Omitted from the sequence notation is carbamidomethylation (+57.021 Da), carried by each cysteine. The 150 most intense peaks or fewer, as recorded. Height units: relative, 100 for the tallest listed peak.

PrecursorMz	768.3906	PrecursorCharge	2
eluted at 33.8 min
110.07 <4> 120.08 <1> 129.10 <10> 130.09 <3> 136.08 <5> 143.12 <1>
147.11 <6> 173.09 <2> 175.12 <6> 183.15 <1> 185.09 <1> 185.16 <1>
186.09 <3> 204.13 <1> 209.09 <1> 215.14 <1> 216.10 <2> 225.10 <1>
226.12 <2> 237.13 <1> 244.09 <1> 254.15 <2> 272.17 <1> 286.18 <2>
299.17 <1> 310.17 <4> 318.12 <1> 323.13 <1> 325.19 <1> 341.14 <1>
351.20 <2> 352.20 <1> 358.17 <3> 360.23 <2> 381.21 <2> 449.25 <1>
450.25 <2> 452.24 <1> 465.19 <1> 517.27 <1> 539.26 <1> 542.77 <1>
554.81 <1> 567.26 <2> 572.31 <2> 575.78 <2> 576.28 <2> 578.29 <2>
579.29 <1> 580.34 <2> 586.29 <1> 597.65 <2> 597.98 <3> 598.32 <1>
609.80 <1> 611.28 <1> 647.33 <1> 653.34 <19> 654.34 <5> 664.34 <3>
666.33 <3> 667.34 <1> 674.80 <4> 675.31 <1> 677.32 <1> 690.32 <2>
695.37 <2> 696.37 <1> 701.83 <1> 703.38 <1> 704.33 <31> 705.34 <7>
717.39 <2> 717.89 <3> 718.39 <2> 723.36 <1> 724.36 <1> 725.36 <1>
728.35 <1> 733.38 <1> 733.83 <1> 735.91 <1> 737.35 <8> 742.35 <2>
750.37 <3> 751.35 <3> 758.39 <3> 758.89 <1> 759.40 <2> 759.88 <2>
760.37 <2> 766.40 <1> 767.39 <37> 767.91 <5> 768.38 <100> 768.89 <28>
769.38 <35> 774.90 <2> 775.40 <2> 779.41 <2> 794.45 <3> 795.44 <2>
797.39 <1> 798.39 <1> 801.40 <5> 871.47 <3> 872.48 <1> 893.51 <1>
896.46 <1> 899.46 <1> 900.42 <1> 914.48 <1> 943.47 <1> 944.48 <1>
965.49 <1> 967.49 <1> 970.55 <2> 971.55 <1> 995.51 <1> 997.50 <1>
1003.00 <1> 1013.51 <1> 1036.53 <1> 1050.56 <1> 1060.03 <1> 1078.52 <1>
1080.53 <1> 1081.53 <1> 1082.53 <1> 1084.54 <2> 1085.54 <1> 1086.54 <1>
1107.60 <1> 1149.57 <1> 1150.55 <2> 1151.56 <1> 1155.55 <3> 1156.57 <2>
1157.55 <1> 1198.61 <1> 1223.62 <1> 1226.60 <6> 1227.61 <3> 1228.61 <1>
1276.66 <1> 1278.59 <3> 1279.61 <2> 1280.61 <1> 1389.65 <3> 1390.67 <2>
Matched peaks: 129.10 y1-H2O; 147.11 y1; 1226.60 b11; 136.08 immonium Y; 310.17 y2; 130.09 y1-NH3; 1389.65 b12; 1227.61 b11 isotope; 1155.55 b10; 759.88 precursor-NH3 2+; 1084.54 b9; 381.21 y3; 578.29 b10 2+; 1156.57 b10 isotope; 1085.54 b9 isotope; 215.14 a2; 452.24 y4; 900.42 b7; 517.27 y9-NH3 2+; 1228.61 b11 2nd isotope; 1198.61 a11; 542.77 b9 2+; 647.33 y11 2+; 1050.56 y9
Potential peptides:
  LENEREELAAAYK - secure, 99%
Formula: C66H106N18O24
Precursor mass error: +2.5 ppm
Protein: Paramyosin (100114679, A0A7M7H8N9)
Taxon: Nasonia vitripennis
Neutral mass: 1534.767 Da
Order taken from the database: L1-E2, N3-E4, R5-E7, L8-A9

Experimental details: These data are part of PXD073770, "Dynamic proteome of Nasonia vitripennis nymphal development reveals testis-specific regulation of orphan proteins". The biological material was derived from Nasonia vitripennis. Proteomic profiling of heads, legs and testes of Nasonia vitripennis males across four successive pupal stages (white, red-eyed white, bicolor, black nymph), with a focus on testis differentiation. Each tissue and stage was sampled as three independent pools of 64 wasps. Proteins were cut into peptides with trypsin. MS instrument: Q Exactive HF.